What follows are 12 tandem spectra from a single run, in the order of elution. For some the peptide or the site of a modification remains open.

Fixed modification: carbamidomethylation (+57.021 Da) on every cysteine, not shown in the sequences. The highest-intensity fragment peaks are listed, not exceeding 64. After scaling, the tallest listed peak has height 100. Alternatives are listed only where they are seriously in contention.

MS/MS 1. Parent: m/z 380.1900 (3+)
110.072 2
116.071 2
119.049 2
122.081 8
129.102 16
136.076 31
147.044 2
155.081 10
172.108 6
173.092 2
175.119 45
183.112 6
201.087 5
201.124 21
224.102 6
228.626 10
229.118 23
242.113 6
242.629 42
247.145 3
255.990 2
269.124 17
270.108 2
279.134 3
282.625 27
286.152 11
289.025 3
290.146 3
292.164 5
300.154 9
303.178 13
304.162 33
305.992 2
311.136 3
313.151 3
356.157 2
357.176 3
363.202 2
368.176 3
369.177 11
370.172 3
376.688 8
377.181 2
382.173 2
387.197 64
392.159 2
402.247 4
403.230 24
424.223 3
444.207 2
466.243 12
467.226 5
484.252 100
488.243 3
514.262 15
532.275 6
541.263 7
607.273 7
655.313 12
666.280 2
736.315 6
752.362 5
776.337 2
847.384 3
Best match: VEASPGNPPDR (0.99)
Matched intensity: 58%; Neutral mass: 1137.548 Da
Peak annotations: {"int. PG": 155.081, "int. EA-CO": 173.092, "y1": 175.119, "int. EA": 201.087, "a2": 201.124, "int. SPG-H2O": 224.102, "b2": 229.118, "int. SPG": 242.113, "y4²⁺": 242.629, "int. PGN": 269.124, "y2": 290.146, "b3": 300.154, "int. ASPG": 313.151, "int. SPGN": 356.157, "y7-NH3²⁺": 368.176, "b4-H2O": 369.177, "y3-NH3": 370.172, "y7²⁺": 376.688, "y3": 387.197, "y4-H2O": 466.243, "y4-NH3": 467.226, "y4": 484.252, "b6": 541.263, "b8": 752.362}

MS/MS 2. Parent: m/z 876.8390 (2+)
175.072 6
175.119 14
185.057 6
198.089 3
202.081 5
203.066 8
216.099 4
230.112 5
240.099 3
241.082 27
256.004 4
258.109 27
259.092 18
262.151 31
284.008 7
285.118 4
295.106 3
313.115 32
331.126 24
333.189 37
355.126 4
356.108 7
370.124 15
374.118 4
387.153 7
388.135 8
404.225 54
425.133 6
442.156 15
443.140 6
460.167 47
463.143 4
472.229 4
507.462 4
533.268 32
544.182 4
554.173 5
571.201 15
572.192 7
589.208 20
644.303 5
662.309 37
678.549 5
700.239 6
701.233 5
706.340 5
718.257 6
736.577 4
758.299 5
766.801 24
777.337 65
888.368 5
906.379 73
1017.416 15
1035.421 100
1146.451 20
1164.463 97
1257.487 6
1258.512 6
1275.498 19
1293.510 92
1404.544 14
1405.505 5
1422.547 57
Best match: DSQEEEEEDEEAASR (0.99)
Matched intensity: 92%; Neutral mass: 1751.663 Da
Peak annotations: {"a2": 175.072, "y1": 175.119, "b2-H2O": 185.057, "int. SQ-H2O": 198.089, "b2": 203.066, "int. SQ": 216.099, "int. AAS": 230.112, "int. QE-H2O": 240.099, "int. EE-H2O": 241.082, "int. QE": 258.109, "int. EE": 259.092, "y2": 262.151, "b3-H2O": 313.115, "b3": 331.126, "y3": 333.189, "int. EED-H2O": 356.108, "int. EEE-H2O": 370.124, "int. EED": 374.118, "int. QEE": 387.153, "int. EEE": 388.135, "y4": 404.225, "b4-H2O": 442.156, "b4-NH3": 443.140, "b4": 460.167, "y5": 533.268, "b5-H2O": 571.201, "b5": 589.208, "y6-H2O": 644.303, "y6": 662.309, "b6-H2O": 700.239, "b6": 718.257, "y13-H2O²⁺": 766.801, "y7": 777.337, "y8-H2O": 888.368, "y8": 906.379, "y9-H2O": 1017.416, "y9": 1035.421, "y10-H2O": 1146.451, "y10": 1164.463, "y11-H2O": 1275.498, "y11": 1293.510, "y12-H2O": 1404.544, "y12": 1422.547}

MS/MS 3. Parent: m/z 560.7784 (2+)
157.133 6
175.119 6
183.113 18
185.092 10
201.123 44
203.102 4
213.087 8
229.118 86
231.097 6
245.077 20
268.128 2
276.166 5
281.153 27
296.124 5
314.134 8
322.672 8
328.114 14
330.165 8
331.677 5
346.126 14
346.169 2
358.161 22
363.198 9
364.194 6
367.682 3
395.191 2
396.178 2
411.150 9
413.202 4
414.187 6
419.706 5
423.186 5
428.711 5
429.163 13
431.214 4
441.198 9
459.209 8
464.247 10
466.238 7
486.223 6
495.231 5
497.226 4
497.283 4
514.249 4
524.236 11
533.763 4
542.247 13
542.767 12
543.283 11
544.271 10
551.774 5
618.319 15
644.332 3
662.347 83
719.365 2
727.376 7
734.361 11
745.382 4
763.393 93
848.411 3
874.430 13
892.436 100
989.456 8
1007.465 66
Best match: LDETTPTSTR (0.99)
Matched intensity: 80%; Neutral mass: 1119.542 Da
Peak annotations: {"y1": 175.119, "int. TT-H2O": 185.092, "a2": 201.123, "int. TT": 203.102, "int. ET-H2O": 213.087, "b2": 229.118, "int. ET": 231.097, "int. DE": 245.077, "y2": 276.166, "y5²⁺": 281.153, "y6-H2O²⁺": 322.672, "int. DET-H2O": 328.114, "a3": 330.165, "y6²⁺": 331.677, "int. DET": 346.126, "y3-NH3": 346.169, "b3": 358.161, "y3": 363.198, "a4": 431.214, "b4-H2O": 441.198, "b4": 459.209, "y4": 464.247, "y9-H2O²⁺": 495.231, "b5-H2O": 542.247, "y5-H2O": 543.283, "y5-NH3": 544.271, "precursor-H2O²⁺": 551.774, "y6-H2O": 644.332, "y6": 662.347, "y7-H2O": 745.382, "y7": 763.393, "y8-H2O": 874.430, "y8": 892.436, "y9-H2O": 989.456, "y9": 1007.465}

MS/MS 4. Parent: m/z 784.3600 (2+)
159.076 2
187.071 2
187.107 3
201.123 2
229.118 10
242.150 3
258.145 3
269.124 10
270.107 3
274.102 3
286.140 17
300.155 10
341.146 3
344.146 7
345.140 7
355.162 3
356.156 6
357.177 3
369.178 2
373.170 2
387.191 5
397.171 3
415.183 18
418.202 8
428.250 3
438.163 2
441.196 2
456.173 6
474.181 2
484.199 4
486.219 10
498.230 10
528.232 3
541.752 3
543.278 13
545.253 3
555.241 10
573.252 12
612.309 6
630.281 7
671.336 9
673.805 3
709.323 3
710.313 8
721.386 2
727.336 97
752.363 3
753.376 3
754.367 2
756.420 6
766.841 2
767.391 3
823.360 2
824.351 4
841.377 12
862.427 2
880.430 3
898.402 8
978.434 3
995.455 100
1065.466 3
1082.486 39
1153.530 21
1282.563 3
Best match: ADVEASPGNPPDRQ[Deamidated]N (0.65); ADVEASPGNPPDRQN[Deamidated] (0.25)
Positional isomers that this scan does not fully resolve.
Neutral mass: 1566.705 Da
Peak annotations (first sequence): {"a2": 159.076, "b2": 187.071, "int. VE-CO": 201.123, "int. VE": 229.118, "a3": 258.145, "int. PGN": 269.124, "b3": 286.140, "int. VEA": 300.155, "int. DVE": 344.146, "int. SPGN": 356.156, "a4": 387.191, "b4-H2O": 397.171, "b4": 415.183, "y3": 418.202, "y8-NH3²⁺": 441.196, "b5": 486.219, "y9²⁺": 498.230, "y10²⁺": 541.752, "b6-H2O": 555.241, "b6": 573.252, "y5": 630.281, "b8-H2O": 709.323, "y6-NH3": 710.313, "b9-H2O": 823.360, "b9-NH3": 824.351, "b9": 841.377, "y8": 898.402, "y9-NH3": 978.434, "y9": 995.455, "y10-NH3": 1065.466, "y10": 1082.486, "y11": 1153.530, "y12": 1282.563}

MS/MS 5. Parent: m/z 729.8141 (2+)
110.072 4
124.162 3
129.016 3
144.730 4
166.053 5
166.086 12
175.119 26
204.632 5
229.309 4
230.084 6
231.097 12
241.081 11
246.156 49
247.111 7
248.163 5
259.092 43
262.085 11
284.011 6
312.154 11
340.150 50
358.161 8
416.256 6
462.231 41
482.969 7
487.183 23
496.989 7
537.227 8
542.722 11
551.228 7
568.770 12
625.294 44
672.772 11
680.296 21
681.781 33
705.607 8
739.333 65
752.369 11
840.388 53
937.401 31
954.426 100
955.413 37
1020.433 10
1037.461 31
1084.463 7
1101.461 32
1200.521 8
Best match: EEVM[Oxidation]NTNYSEAR (0.99)
Matched intensity: 73%; Neutral mass: 1457.614 Da
Peak annotations: {"y1": 175.119, "a2": 231.097, "b2-H2O": 241.081, "y2": 246.156, "int. VM[Oxidation]": 247.111, "b2": 259.092, "int. M[Oxidation]N": 262.085, "b3-H2O": 340.150, "b3": 358.161, "y4": 462.231, "b4-H2O": 487.183, "y9-NH3²⁺": 542.722, "y5": 625.294, "y6": 739.333, "y7": 840.388, "y8-NH3": 937.401, "y8": 954.426, "b9-CH4SO": 1020.433, "y9-CH4SO": 1037.461, "y9": 1101.461, "y10": 1200.521}

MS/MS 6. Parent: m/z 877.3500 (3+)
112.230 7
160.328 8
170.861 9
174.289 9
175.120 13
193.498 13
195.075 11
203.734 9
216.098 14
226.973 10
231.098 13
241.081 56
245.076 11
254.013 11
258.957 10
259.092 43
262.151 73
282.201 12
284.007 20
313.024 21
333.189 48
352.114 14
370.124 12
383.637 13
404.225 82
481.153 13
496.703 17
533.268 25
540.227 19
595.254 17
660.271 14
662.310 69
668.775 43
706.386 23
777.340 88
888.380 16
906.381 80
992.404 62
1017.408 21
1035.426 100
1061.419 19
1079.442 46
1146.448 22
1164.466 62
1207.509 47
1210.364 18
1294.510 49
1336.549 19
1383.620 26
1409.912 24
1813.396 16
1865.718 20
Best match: GAGPHAQEEDSQEEEEEDEEAASR as its M+1 isotope (0.90)
Matched intensity: 74%; Neutral mass: 2629.028 Da (M+1 peak)
Peak annotations: {"y1": 175.120, "int. SQ": 216.098, "int. EE-CO": 231.098, "int. EE-H2O": 241.081, "int. ED": 245.076, "int. EE": 259.092, "y2": 262.151, "y3": 333.189, "y4": 404.225, "b10²⁺": 496.703, "y5": 533.268, "b11²⁺": 540.227, "b12-H2O²⁺": 595.254, "y6": 662.310, "b13²⁺": 668.775, "y7": 777.340, "y8-H2O": 888.380, "y8": 906.381, "b10": 992.404, "y9-H2O": 1017.408, "y9": 1035.426, "b11-H2O": 1061.419, "b11": 1079.442, "y10-H2O": 1146.448, "y10": 1164.466, "b12": 1207.509, "b13": 1336.549}

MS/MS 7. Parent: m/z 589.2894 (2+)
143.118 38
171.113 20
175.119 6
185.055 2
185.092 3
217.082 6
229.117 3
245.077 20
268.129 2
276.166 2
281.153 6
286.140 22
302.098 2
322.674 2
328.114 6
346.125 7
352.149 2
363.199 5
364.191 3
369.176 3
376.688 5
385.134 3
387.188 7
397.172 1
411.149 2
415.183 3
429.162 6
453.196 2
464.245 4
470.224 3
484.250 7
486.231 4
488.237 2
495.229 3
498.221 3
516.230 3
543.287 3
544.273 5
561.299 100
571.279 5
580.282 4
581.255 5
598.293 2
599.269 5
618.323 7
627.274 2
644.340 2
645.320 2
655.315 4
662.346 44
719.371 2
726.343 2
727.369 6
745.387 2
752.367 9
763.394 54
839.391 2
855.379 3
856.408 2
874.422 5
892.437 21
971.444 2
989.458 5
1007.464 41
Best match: GLDETTPTSTR (0.99)
Matched intensity: 82%; Neutral mass: 1176.564 Da
Peak annotations: {"a2": 143.118, "b2": 171.113, "y1": 175.119, "int. DE-CO": 217.082, "int. LD": 229.117, "int. DE": 245.077, "b3-H2O": 268.129, "y2": 276.166, "y5²⁺": 281.153, "b3": 286.140, "y6-H2O²⁺": 322.674, "int. DET-H2O": 328.114, "int. DET": 346.125, "y3": 363.199, "a4": 387.188, "b4-H2O": 397.172, "b4": 415.183, "y4": 464.245, "a5": 488.237, "y9-H2O²⁺": 495.229, "b5-H2O": 498.221, "b5": 516.230, "y5-H2O": 543.287, "y5-NH3": 544.273, "y5": 561.299, "precursor-H2O²⁺": 580.282, "b6-H2O": 599.269, "y6-H2O": 644.340, "y6-NH3": 645.320, "y6": 662.346, "y7-H2O": 745.387, "y7": 763.394, "y8-H2O": 874.422, "y8": 892.437, "y9-H2O": 989.458, "y9": 1007.464}

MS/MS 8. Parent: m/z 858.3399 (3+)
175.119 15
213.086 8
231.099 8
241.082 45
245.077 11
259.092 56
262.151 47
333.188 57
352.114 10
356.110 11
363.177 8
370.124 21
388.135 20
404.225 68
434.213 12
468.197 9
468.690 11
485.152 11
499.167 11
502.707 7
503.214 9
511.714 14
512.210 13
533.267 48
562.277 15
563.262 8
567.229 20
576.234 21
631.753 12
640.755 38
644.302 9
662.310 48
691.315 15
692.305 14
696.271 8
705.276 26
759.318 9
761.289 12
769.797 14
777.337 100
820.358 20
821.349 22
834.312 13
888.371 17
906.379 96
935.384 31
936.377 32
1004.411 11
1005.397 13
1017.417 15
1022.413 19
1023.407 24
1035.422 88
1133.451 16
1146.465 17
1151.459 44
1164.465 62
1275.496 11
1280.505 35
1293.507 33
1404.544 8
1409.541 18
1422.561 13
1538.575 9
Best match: AGPHAQEEDSQ[Deamidated]EEEEEDEEAASR (0.98)
Matched intensity: 87%; Neutral mass: 2571.998 Da
Peak annotations: {"y1": 175.119, "int. EE-CO": 231.099, "int. EE-H2O": 241.082, "int. ED": 245.077, "int. EE": 259.092, "y2": 262.151, "y3": 333.188, "b4": 363.177, "int. Q[Deamidated]EE-H2O": 370.124, "int. Q[Deamidated]EE": 388.135, "y4": 404.225, "b5": 434.213, "b9²⁺": 468.197, "b10-H2O²⁺": 502.707, "b10²⁺": 511.714, "y5": 533.267, "b6": 562.277, "b11-H2O²⁺": 567.229, "b11²⁺": 576.234, "b12-H2O²⁺": 631.753, "b12²⁺": 640.755, "y6-H2O": 644.302, "y6": 662.310, "b7": 691.315, "b13-H2O²⁺": 696.271, "b13²⁺": 705.276, "b14-NH3²⁺": 761.289, "b14²⁺": 769.797, "y7": 777.337, "b8": 820.358, "b15²⁺": 834.312, "y8-H2O": 888.371, "y8": 906.379, "b9": 935.384, "b10-H2O": 1004.411, "b10-NH3": 1005.397, "y9-H2O": 1017.417, "b10": 1022.413, "y9": 1035.422, "b11-H2O": 1133.451, "b11": 1151.459, "y10": 1164.465, "y11-H2O": 1275.496, "b12": 1280.505, "y11": 1293.507, "y12-H2O": 1404.544, "b13": 1409.541, "y12": 1422.561, "b14": 1538.575}

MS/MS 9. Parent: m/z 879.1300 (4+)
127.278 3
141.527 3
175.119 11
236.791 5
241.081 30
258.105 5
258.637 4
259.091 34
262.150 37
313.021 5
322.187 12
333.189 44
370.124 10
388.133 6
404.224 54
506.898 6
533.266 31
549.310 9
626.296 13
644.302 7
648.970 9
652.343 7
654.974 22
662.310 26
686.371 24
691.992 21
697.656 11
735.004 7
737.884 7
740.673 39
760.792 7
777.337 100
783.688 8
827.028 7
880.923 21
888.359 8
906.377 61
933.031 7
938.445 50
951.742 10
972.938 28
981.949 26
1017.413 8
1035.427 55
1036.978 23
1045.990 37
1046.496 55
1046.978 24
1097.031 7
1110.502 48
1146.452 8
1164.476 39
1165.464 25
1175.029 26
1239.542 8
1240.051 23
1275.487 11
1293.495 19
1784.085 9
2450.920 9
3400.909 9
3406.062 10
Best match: LAHVQHPTGAGPHAQEEDSQEEEEEDEEAASR as its M+1 isotope (0.90)
Matched intensity: 83%; Neutral mass: 3512.491 Da (M+1 peak)
Peak annotations: {"y1": 175.119, "int. EE-H2O": 241.081, "int. EE": 259.091, "y2": 262.150, "b3": 322.187, "y3": 333.189, "int. EEE-H2O": 370.124, "int. EEE": 388.133, "y4": 404.224, "y5": 533.266, "b5": 549.310, "y6-H2O": 644.302, "b13²⁺": 652.343, "b19³⁺": 654.974, "y6": 662.310, "b6": 686.371, "b20³⁺": 697.656, "b21³⁺": 740.673, "y7": 777.337, "b22³⁺": 783.688, "b17²⁺": 880.923, "y8-H2O": 888.359, "y8": 906.377, "b18²⁺": 938.445, "b19-H2O²⁺": 972.938, "b19²⁺": 981.949, "y9-H2O": 1017.413, "y9": 1035.427, "b20-H2O²⁺": 1036.978, "b20²⁺": 1045.990, "b20²⁺ 13C": 1046.496, "b21²⁺": 1110.502, "y10-H2O": 1146.452, "y10": 1164.476, "b22²⁺": 1175.029, "b23²⁺": 1239.542, "b23²⁺ 13C": 1240.051, "y11-H2O": 1275.487, "y11": 1293.495}

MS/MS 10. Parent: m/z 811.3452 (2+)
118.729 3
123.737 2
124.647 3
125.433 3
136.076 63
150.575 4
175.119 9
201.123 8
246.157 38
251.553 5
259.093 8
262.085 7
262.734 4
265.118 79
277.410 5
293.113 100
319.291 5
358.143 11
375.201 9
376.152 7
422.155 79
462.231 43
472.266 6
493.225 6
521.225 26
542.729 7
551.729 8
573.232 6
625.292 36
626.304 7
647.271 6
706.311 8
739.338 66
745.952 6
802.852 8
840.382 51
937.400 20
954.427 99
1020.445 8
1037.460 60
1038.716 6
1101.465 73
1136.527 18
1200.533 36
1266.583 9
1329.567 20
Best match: YEEVM[Oxidation]NTNYSEAR (0.99)
Matched intensity: 88%; Neutral mass: 1620.676 Da
Peak annotations: {"immonium Y": 136.076, "y1": 175.119, "y2": 246.157, "int. EE": 259.093, "int. M[Oxidation]N": 262.085, "a2": 265.118, "b2": 293.113, "int. EVM[Oxidation]-H2O": 358.143, "y3": 375.201, "int. EVM[Oxidation]": 376.152, "b3": 422.155, "y4": 462.231, "b4": 521.225, "y5": 625.292, "y6": 739.338, "y7": 840.382, "y8-NH3": 937.400, "y8": 954.427, "y9-CH4SO": 1037.460, "y9": 1101.465, "y10-CH4SO": 1136.527, "y10": 1200.533, "y11": 1329.567}

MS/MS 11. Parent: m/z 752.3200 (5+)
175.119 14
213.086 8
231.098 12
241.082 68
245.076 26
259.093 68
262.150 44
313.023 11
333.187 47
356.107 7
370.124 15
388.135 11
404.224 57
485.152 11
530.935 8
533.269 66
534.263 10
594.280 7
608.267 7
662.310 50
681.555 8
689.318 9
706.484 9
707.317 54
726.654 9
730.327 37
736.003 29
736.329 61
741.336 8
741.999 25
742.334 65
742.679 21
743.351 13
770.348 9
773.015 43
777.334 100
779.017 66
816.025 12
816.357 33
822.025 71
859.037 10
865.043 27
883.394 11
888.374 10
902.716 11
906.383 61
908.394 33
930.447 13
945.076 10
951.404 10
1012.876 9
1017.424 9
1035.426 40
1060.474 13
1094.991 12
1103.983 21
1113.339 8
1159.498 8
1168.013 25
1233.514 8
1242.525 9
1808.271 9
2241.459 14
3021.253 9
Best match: EDLAHVQHPTGAGPHAQEEDSQEEEEEDEEAASR as its M+1 isotope (0.85); EDLAHVQHPTGAGPHAQEEDSQ[Deamidated]EEEEEDEEAASR (0.05)
A deamidated peptide is hard to tell from a heavier isotope of the unmodified one.
Matched intensity: 66%; Neutral mass: 3756.564 Da (M+1 peak)
Peak annotations (first sequence): {"y1": 175.119, "int. EE-CO": 231.098, "int. EE-H2O": 241.082, "b2": 245.076, "int. EE": 259.093, "y2": 262.150, "y3": 333.187, "int. EEE-H2O": 370.124, "int. EEE": 388.135, "y4": 404.224, "y5": 533.269, "y6": 662.310, "b20³⁺": 707.317, "b21³⁺": 736.329, "y7": 777.334, "b22³⁺": 779.017, "b23³⁺": 822.025, "b24³⁺": 865.043, "y8-H2O": 888.374, "y8": 906.383, "b8": 930.447, "y9-H2O": 1017.424, "y9": 1035.426, "b20²⁺": 1060.474, "b21-H2O²⁺": 1094.991, "b21²⁺": 1103.983, "b22-NH3²⁺": 1159.498, "b22²⁺": 1168.013}

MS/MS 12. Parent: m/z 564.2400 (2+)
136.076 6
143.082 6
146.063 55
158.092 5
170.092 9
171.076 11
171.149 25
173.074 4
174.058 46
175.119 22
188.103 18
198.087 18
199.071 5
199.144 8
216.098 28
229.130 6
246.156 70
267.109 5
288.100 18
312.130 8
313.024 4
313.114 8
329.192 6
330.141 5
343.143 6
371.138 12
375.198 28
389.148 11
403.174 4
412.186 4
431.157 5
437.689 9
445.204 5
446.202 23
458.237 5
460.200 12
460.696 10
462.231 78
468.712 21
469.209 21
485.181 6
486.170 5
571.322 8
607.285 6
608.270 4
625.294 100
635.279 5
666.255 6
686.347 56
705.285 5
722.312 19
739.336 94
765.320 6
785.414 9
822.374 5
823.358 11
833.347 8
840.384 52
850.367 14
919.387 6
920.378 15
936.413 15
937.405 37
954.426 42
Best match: [Acetyl]-MNTNYSEAR (0.90)
Matched intensity: 73%; Neutral mass: 1126.465 Da
Peak annotations: {"immonium Y": 136.076, "a1": 146.063, "y1-NH3": 158.092, "b1": 174.058, "y1": 175.119, "int. NT-CO": 188.103, "int. NT-H2O": 198.087, "int. NT": 216.098, "y2-NH3": 229.130, "y2": 246.156, "b2": 288.100, "int. NTN-H2O": 312.130, "int. NTN": 330.141, "b3-H2O": 371.138, "y3": 375.198, "b3": 389.148, "y7-NH3²⁺": 412.186, "y4-NH3": 445.204, "y4": 462.231, "y8-H2O²⁺": 468.712, "b4-H2O": 485.181, "y5-H2O": 607.285, "y5-NH3": 608.270, "y5": 625.294, "b5": 666.255, "y6-NH3": 722.312, "y6": 739.336, "y7-H2O": 822.374, "y7-NH3": 823.358, "y7": 840.384, "y8-H2O": 936.413, "y8-NH3": 937.405, "y8": 954.426}

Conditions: Sample source (organism): Homo sapiens. Fragmentation = HCD.